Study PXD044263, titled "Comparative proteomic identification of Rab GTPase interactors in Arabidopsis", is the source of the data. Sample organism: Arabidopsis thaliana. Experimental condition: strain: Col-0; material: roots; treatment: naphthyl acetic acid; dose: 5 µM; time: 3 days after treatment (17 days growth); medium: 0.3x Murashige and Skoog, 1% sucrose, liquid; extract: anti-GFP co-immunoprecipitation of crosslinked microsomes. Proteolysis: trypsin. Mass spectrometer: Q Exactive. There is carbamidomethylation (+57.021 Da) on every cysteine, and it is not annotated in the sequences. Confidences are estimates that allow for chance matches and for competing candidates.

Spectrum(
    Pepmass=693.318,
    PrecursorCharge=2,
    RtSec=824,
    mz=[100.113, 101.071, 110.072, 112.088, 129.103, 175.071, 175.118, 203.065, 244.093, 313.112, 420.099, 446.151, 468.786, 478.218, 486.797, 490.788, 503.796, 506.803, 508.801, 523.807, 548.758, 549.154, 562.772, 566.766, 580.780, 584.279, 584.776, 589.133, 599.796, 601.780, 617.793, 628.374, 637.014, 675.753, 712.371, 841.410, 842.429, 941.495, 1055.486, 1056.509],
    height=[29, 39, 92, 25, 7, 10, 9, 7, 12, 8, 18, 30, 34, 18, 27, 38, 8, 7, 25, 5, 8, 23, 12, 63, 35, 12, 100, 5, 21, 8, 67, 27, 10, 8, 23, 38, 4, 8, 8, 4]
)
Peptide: DSQDVEGGEHGKK
Match confidence: 0.90
Formula: C55H88N18O24; Monoisotopic mass: 1384.6219 Da; Intensity explained: 29%; Order not fixed by the main ion series: D1-S2, Q3-D4, G7-K13
Peak labels: 712.371: y_7, 841.410: y_8, 203.065: b_2, 446.151: b_4, 129.103: y_1-H2O, 313.112: b_3-H2O, 175.071: a_2, 244.093: internal-EGG, 101.071: Imm-Q, 110.072: Imm-H